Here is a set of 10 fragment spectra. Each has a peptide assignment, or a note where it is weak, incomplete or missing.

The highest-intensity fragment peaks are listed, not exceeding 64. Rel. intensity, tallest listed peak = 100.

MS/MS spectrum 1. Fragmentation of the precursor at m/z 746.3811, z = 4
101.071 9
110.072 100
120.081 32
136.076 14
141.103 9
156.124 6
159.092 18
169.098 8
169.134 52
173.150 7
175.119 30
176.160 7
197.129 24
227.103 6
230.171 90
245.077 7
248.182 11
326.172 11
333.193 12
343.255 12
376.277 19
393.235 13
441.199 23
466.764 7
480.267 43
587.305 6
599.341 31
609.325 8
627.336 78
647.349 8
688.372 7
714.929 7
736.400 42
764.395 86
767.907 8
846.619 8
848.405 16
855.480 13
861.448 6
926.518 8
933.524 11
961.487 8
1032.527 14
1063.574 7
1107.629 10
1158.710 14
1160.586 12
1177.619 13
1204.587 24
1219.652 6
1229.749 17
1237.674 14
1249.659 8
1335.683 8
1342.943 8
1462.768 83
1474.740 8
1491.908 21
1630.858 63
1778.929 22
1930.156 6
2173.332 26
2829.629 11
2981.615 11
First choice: unassigned
Neutral mass: 2981.495 Da

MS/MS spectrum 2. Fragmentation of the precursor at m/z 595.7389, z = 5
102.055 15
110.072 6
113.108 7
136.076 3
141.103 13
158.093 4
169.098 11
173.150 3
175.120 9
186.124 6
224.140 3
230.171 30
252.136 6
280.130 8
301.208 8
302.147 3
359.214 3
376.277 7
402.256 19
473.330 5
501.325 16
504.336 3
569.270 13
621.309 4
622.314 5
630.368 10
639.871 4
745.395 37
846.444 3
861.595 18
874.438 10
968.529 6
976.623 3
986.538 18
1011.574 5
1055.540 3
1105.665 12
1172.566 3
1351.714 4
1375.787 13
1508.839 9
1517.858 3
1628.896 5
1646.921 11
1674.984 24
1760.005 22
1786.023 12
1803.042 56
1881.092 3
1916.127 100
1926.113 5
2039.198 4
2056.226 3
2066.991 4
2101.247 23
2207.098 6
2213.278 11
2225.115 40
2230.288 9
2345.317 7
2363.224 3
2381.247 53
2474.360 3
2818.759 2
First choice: no reliable match
Neutral mass: 2973.658 Da

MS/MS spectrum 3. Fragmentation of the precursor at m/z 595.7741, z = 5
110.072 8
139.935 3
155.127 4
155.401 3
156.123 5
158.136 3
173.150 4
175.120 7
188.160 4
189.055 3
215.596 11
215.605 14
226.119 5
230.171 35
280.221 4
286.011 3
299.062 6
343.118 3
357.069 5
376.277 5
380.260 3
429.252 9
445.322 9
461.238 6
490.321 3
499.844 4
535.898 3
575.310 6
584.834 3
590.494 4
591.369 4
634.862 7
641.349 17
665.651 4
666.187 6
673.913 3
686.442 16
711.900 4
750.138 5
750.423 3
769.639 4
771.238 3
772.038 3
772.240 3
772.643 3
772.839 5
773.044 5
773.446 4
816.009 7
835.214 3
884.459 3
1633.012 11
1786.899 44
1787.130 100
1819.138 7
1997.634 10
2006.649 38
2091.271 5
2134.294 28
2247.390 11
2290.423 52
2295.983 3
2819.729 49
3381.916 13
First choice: none found
Neutral mass: 2973.834 Da

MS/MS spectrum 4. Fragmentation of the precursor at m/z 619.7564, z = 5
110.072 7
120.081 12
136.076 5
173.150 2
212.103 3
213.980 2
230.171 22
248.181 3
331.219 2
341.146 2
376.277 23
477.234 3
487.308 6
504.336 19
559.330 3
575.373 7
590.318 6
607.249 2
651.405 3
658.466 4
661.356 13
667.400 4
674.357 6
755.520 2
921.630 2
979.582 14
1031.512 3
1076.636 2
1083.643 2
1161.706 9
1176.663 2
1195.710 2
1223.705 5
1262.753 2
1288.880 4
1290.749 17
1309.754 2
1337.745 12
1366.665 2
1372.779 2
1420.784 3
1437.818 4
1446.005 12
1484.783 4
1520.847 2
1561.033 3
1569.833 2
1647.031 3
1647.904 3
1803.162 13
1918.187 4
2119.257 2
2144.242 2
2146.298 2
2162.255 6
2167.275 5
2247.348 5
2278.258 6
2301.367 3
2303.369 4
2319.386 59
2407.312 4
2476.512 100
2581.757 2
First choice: [TMT6plex]-C[Carbamidomethyl]SLAVPQDEHVIK[TMT6plex]LTQELAQK[TMT6plex] (fairly high, 90%)
Theoretical neutral mass: 3093.7465 Da | Error: -0.3 ppm | Share of listed intensity explained: 24% | Bond coverage: 9 of 20 | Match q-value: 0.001 | Protein's organism: Homo sapiens | Neutral mass: 3093.746 Da | Order not fixed by the main ion series: C1-S2, V5-H10, V11-Q16
Labelled peaks:
110.072 7 imm(H)
120.081 12 none
136.076 5 none
173.150 2 none
212.103 3 none
213.980 2 none
230.171 22 intact tag
248.181 3 none
331.219 2 none
341.146 2 none
376.277 23 y1
477.234 3 b2
487.308 6 y2-NH3
504.336 19 y2
559.330 3 none
575.373 7 y3
590.318 6 b3
607.249 2 none
651.405 3 none
658.466 4 none
661.356 13 b4
667.400 4 none
674.357 6 none
755.520 2 none
921.630 2 none
979.582 14 none
1031.512 3 none
1076.636 2 none
1083.643 2 none
1161.706 9 none
1176.663 2 none
1195.710 2 none
1223.705 5 none
1262.753 2 none
1288.880 4 none
1290.749 17 none
1309.754 2 none
1337.745 12 none
1366.665 2 b10
1372.779 2 none
1420.784 3 none
1437.818 4 none
1446.005 12 none
1484.783 4 none
1520.847 2 none
1561.033 3 none
1569.833 2 none
1647.031 3 none
1647.904 3 none
1803.162 13 none
1918.187 4 none
2119.257 2 none
2144.242 2 none
2146.298 2 none
2162.255 6 none
2167.275 5 none
2247.348 5 none
2278.258 6 b16
2301.367 3 none
2303.369 4 none
2319.386 59 none
2407.312 4 b17
2476.512 100 none
2581.757 2 none

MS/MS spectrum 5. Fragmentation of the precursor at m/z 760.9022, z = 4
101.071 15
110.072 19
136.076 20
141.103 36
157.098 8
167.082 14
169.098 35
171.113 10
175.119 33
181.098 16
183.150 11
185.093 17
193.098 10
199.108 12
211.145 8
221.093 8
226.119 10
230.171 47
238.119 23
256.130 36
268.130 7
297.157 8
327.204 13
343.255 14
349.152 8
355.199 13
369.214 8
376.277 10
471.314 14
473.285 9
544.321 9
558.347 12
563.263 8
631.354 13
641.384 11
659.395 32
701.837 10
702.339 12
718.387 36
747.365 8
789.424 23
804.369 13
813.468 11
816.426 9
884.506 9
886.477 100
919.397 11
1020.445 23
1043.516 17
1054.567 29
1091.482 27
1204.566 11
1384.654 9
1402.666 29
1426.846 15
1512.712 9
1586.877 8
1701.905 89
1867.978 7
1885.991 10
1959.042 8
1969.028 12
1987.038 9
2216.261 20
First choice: [TMT6plex]-LQSTPGAANK[TMT6plex]C[Carbamidomethyl]DPSTPAPASSAALNR (high, 99%)
Theoretical neutral mass: 3039.5813 Da | Error: -0.5 ppm | Share of listed intensity explained: 70% | Bond coverage: 18 of 25 | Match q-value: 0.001 | Protein's organism: Homo sapiens | Neutral mass: 3039.580 Da | Order not fixed by the main ion series: P5-G6, A8-K10, P13-S14, P16-A17, A23-N25
Labelled peaks:
101.071 15 imm(Q)
110.072 19 none
136.076 20 none
141.103 36 internal PA-CO
157.098 8 internal PS-CO
167.082 14 internal PS-H2O
169.098 35 internal PA
171.113 10 internal TP-CO
175.119 33 y1
181.098 16 internal TP-H2O
183.150 11 none
185.093 17 internal PS
193.098 10 none
199.108 12 internal TP
211.145 8 none
221.093 8 none
226.119 10 internal PGA
230.171 47 intact tag
238.119 23 internal TPG-H2O
256.130 36 internal TPG
268.130 7 none
297.157 8 internal PGAA
327.204 13 none
343.255 14 b1
349.152 8 none
355.199 13 none
369.214 8 none
376.277 10 none
471.314 14 b2
473.285 9 y4
544.321 9 y5
558.347 12 b3
563.263 8 none
631.354 13 y6
641.384 11 b4-H2O
659.395 32 b4
701.837 10 none
702.339 12 none
718.387 36 y7
747.365 8 internal NK[TMT6plex]C[Carbamidomethyl]D
789.424 23 y8
804.369 13 none
813.468 11 b6
816.426 9 none
884.506 9 b7
886.477 100 y9
919.397 11 none
1020.445 23 none
1043.516 17 none
1054.567 29 y11
1091.482 27 none
1204.566 11 none
1384.654 9 none
1402.666 29 none
1426.846 15 b10
1512.712 9 none
1586.877 8 b11
1701.905 89 b12
1867.978 7 b14-H2O
1885.991 10 b14
1959.042 8 a15
1969.028 12 b15-H2O
1987.038 9 b15
2216.261 20 none

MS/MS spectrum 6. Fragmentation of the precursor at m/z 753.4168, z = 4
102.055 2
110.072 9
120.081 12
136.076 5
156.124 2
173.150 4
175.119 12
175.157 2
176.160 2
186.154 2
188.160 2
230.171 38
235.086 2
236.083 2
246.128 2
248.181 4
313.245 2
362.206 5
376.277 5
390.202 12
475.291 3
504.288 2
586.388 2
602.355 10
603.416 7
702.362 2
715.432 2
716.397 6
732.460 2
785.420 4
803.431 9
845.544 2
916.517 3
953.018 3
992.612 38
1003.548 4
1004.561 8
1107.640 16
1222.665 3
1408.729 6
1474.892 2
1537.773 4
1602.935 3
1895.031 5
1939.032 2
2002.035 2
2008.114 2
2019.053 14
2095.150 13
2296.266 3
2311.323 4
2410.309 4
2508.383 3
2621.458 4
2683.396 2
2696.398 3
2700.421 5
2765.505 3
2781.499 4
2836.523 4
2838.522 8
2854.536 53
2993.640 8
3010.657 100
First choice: [TMT6plex]-C[Carbamidomethyl]IVNSISLK[TMT6plex]EGEDDFLEK[TMT6plex]AR (high, 99%)
Theoretical neutral mass: 3009.6414 Da | Error: -1.1 ppm | Share of listed intensity explained: 71% | Bond coverage: 18 of 19 | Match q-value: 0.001 | Protein's organism: Homo sapiens | Neutral mass: 3009.638 Da | Order not fixed by the main ion series: G11-E12
Labelled peaks:
102.055 2 imm(E)
110.072 9 none
120.081 12 imm(F)
136.076 5 none
156.124 2 none
173.150 4 none
175.119 12 y1
175.157 2 none
176.160 2 none
186.154 2 none
188.160 2 none
230.171 38 intact tag
235.086 2 none
236.083 2 none
246.128 2 none
248.181 4 none
313.245 2 none
362.206 5 a1
376.277 5 none
390.202 12 b1
475.291 3 a2
504.288 2 none
586.388 2 y3-NH3
602.355 10 b3
603.416 7 y3
702.362 2 none
715.432 2 y4-NH3
716.397 6 b4
732.460 2 y4
785.420 4 b5-H2O
803.431 9 b5
845.544 2 y5
916.517 3 b6
953.018 3 none
992.612 38 y6
1003.548 4 b7
1004.561 8 y13 2+
1107.640 16 y7
1222.665 3 y8
1408.729 6 y10
1474.892 2 none
1537.773 4 y11
1602.935 3 b10
1895.031 5 y12
1939.032 2 none
2002.035 2 b14-NH3
2008.114 2 y13
2019.053 14 b14
2095.150 13 y14
2296.266 3 none
2311.323 4 none
2410.309 4 none
2508.383 3 y18
2621.458 4 y19
2683.396 2 none
2696.398 3 none
2700.421 5 none
2765.505 3 b18
2781.499 4 none
2836.523 4 b19
2838.522 8 none
2854.536 53 none
2993.640 8 none
3010.657 100 precursor

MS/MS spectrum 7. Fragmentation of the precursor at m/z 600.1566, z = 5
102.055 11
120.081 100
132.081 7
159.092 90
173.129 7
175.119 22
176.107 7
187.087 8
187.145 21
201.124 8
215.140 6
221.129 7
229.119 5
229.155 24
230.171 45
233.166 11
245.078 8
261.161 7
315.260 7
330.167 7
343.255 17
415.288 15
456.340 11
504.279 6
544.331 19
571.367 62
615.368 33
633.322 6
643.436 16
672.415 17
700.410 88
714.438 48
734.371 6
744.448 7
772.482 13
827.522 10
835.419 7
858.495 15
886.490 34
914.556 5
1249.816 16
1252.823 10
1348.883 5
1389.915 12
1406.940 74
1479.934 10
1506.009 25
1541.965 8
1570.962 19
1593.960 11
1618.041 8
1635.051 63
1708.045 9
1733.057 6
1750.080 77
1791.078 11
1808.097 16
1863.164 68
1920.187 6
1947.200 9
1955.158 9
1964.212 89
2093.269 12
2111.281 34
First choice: [TMT6plex]-LLDEWFTLDEVPK[TMT6plex]GK[TMT6plex]LHLR (high, 99%)
Theoretical neutral mass: 2995.7467 Da | Error: -0.0 ppm | Share of listed intensity explained: 73% | Bond coverage: 12 of 18 | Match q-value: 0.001 | Protein's organism: Homo sapiens | Neutral mass: 2995.747 Da | Order not fixed by the main ion series: P12-L18
Labelled peaks:
102.055 11 imm(E)
120.081 100 imm(F)
132.081 7 none
159.092 90 imm(W)
173.129 7 none
175.119 22 y1
176.107 7 none
187.087 8 none
187.145 21 internal TL-CO
201.124 8 internal LD-CO
215.140 6 internal TL
221.129 7 none
229.119 5 internal LD
229.155 24 none
230.171 45 intact tag
233.166 11 none
245.078 8 internal DE
261.161 7 y4-NH3 2+
315.260 7 a1
330.167 7 internal TLD
343.255 17 b1
415.288 15 internal K[TMT6plex]G
456.340 11 b2
504.279 6 none
544.331 19 none
571.367 62 b3
615.368 33 none
633.322 6 none
643.436 16 none
672.415 17 a4
700.410 88 b4
714.438 48 none
734.371 6 none
744.448 7 none
772.482 13 none
827.522 10 none
835.419 7 none
858.495 15 a5
886.490 34 b5
914.556 5 none
1249.816 16 none
1252.823 10 none
1348.883 5 none
1389.915 12 y8-NH3
1406.940 74 y8
1479.934 10 none
1506.009 25 y9
1541.965 8 none
1570.962 19 none
1593.960 11 none
1618.041 8 none
1635.051 63 y10
1708.045 9 none
1733.057 6 y11-NH3
1750.080 77 y11
1791.078 11 none
1808.097 16 none
1863.164 68 y12
1920.187 6 none
1947.200 9 y13-NH3
1955.158 9 none
1964.212 89 y13
2093.269 12 y14-H2O
2111.281 34 y14

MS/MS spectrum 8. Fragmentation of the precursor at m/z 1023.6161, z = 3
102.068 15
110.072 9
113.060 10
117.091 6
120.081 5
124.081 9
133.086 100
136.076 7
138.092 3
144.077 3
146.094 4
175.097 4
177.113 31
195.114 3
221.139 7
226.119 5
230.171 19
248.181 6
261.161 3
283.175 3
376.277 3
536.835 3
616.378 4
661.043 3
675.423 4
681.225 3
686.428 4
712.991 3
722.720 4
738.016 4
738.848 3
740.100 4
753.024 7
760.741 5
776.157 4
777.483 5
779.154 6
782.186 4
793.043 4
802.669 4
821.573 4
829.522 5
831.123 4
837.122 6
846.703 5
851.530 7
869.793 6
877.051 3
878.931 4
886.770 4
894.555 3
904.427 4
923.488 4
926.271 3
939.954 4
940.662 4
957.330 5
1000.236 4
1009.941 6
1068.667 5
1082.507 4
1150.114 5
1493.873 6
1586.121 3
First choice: unidentified
Neutral mass: 3067.826 Da

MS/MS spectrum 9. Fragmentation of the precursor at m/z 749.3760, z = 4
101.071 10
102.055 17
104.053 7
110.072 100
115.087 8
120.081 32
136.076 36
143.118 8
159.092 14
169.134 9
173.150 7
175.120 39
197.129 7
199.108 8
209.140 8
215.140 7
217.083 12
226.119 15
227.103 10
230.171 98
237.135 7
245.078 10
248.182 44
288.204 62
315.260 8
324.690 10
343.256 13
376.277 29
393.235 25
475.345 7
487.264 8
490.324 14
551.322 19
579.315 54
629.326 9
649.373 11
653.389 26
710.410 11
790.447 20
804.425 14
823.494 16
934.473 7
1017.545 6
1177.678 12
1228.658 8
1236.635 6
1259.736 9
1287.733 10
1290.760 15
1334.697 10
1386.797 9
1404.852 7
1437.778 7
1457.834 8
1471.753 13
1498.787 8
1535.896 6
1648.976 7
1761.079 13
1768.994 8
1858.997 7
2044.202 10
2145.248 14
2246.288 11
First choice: unidentified
Neutral mass: 2993.475 Da

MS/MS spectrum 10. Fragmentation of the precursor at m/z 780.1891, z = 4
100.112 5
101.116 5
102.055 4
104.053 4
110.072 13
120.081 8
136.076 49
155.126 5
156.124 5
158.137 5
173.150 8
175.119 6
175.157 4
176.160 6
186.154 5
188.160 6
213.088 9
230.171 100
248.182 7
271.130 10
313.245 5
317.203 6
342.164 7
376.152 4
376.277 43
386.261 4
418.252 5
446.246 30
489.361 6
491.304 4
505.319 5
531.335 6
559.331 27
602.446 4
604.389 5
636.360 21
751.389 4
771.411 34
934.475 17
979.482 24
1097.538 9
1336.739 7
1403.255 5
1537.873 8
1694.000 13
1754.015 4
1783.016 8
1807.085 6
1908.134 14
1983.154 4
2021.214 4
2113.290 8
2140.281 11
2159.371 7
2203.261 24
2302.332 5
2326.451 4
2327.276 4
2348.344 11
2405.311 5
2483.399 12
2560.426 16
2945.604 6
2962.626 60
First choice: [TMT6plex]-SELPDYYLTIK[TMT6plex]K[TMT6plex]PMDMEK[TMT6plex] (high, 99%)
Theoretical neutral mass: 3116.7313 Da | Error: -1.3 ppm | Share of listed intensity explained: 57% | Bond coverage: 15 of 17 | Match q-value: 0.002 | Protein's organism: Homo sapiens | Neutral mass: 3116.727 Da | Order not fixed by the main ion series: P4-D5, P13-M14
Labelled peaks:
100.112 5 none
101.116 5 none
102.055 4 imm(E)
104.053 4 imm(M)
110.072 13 none
120.081 8 none
136.076 49 imm(Y)
155.126 5 none
156.124 5 none
158.137 5 none
173.150 8 none
175.119 6 none
175.157 4 none
176.160 6 none
186.154 5 none
188.160 6 none
213.088 9 internal PD
230.171 100 intact tag
248.182 7 none
271.130 10 none
313.245 5 none
317.203 6 b1
342.164 7 none
376.152 4 internal PDY
376.277 43 y1
386.261 4 none
418.252 5 a2
446.246 30 b2
489.361 6 none
491.304 4 none
505.319 5 y2
531.335 6 a3
559.331 27 b3
602.446 4 none
604.389 5 none
636.360 21 y3
751.389 4 y4
771.411 34 b5
934.475 17 b6
979.482 24 y6
1097.538 9 b7
1336.739 7 y7
1403.255 5 none
1537.873 8 none
1694.000 13 y8
1754.015 4 none
1783.016 8 none
1807.085 6 y9
1908.134 14 y10
1983.154 4 none
2021.214 4 y11
2113.290 8 none
2140.281 11 none
2159.371 7 none
2203.261 24 none
2302.332 5 none
2326.451 4 none
2327.276 4 none
2348.344 11 none
2405.311 5 none
2483.399 12 none
2560.426 16 none
2945.604 6 none
2962.626 60 none

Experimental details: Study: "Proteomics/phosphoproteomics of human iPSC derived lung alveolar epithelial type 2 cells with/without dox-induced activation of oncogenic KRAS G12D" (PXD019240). Sample from Homo sapiens. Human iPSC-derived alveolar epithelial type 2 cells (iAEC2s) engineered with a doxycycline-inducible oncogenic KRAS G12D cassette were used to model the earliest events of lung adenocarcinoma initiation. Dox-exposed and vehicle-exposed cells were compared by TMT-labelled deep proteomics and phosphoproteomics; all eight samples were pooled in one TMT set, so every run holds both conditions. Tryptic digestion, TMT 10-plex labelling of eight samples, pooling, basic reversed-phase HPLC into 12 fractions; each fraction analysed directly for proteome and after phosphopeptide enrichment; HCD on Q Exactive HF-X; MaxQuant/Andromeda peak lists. enzyme=trypsin. Data acquired on Q Exactive HF-X. Fragment m/z values are singly charged equivalents where a charge could be assigned, and as recorded otherwise.